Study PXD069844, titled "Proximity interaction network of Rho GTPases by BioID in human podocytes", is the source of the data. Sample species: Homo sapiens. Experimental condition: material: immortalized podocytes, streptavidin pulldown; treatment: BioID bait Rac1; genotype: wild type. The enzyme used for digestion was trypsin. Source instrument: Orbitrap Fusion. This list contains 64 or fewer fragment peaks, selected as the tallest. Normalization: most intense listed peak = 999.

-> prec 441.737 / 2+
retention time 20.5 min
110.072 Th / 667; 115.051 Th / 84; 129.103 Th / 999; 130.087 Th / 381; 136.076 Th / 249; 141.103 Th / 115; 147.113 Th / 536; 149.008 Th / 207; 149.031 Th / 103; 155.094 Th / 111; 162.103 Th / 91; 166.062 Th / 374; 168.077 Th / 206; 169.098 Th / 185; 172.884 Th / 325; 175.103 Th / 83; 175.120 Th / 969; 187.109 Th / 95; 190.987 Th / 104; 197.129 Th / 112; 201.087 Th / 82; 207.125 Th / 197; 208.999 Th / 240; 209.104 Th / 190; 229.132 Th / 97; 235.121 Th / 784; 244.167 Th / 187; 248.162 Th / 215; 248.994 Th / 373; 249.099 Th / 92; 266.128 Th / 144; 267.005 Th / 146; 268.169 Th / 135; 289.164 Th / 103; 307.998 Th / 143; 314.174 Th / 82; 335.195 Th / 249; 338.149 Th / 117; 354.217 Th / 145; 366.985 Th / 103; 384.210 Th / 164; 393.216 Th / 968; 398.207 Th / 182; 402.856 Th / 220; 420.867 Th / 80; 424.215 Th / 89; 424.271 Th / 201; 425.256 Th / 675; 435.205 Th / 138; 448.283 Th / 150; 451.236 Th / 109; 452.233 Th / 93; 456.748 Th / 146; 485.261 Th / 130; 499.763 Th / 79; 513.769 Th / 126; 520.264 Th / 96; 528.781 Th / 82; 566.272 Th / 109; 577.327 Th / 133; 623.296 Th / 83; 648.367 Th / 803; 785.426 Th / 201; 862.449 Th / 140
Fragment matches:
147.113 y1+ +K
248.162 y2+ +T
335.195 y3+ +S
448.283 y4+ +I
577.327 y5+ +E
289.164 y5++
648.367 y6+ +A
785.426 y7+ +H
393.216 y7++
235.121 b2+ +PH
435.205 b4+ +AE
129.103 y1-H2O+
130.087 y1-NH3+
384.210 y7-H2O++
207.125 a2+
314.174 int(AEI)
338.149 int(HAE)
451.236 int(HAEI)
110.072 immonium H
Possible peptides:
- PHAEISTK | 99%
Matched intensity: 47%; Bond coverage: 7 of 7; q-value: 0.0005; Protein: Cell growth-regulating nucleolar protein (LYAR, Q9NX58); Taxon: Homo sapiens; Specificity: one end was not made by the enzyme; Stretches of unproven order: none